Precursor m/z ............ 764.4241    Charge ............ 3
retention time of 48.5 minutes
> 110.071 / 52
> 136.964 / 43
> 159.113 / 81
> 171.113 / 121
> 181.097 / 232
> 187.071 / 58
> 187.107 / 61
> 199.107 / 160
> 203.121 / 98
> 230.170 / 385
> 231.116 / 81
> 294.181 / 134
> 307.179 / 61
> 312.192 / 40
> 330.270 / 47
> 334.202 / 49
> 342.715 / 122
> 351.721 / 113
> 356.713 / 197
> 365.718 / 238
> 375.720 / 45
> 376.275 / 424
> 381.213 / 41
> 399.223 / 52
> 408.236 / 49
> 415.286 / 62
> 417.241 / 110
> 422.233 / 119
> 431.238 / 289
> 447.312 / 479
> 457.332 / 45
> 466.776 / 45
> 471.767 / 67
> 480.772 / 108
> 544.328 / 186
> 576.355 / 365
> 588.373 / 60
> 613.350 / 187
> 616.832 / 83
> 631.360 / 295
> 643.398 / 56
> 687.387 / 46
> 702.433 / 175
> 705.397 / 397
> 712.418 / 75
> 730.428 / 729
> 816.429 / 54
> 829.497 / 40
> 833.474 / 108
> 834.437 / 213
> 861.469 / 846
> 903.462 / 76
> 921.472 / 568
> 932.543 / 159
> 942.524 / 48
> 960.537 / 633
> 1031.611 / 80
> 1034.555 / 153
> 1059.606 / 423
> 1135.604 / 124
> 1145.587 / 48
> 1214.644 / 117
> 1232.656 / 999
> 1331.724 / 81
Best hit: K[TMT6plex]GESVMVVPTLSEEEAK[TMT6plex], moderate / [TMT6plex]-KGESVMVVPTLSEEEAK[TMT6plex], very weak
The doubt is over which residue is modified.
Source protein: Peroxiredoxin-6 (Prdx6, O08709); Organism: Mus musculus; Measured neutral mass: 2290.250 Da
Peak annotations (best match): {"159.113": "int. SV-CO", "171.113": "int. PT-CO", "181.097": "int. PT-H2O", "187.071": "int. GE", "187.107": "int. SV", "199.107": "int. PT", "203.121": "int. VM-CO", "230.170": "intact tag", "231.116": "int. VM", "294.181": "int. PTL-H2O", "307.179": "b4-H2O++", "312.192": "int. PTL", "330.270": "a1", "356.713": "b5-H2O++", "365.718": "b5++", "376.275": "y1", "399.223": "int. PTLS", "415.286": "b2", "422.233": "b6-H2O++", "431.238": "b6++", "447.312": "y2", "471.767": "b7-H2O++", "480.772": "b7++", "544.328": "b3", "576.355": "y3", "613.350": "b4-H2O", "616.832": "y9++", "631.360": "b4", "687.387": "y4-H2O", "702.433": "a5", "705.397": "y4", "712.418": "b5-H2O", "730.428": "b5", "816.429": "y5-H2O", "833.474": "a6", "834.437": "y5", "861.469": "b6", "903.462": "y6-H2O", "921.472": "y6", "932.543": "a7", "942.524": "b7-H2O", "960.537": "b7", "1031.611": "a8", "1034.555": "y7", "1059.606": "b8", "1135.604": "y8", "1214.644": "y9-H2O", "1232.656": "y9", "1331.724": "y10"}

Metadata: This one is from Mus musculus. The sample: strain: C57BL/6N; sex: male and female mixed in TMT set. The digestion used trypsin. Acquisition details: instrument Orbitrap Exploris 240, fragmentation HCD.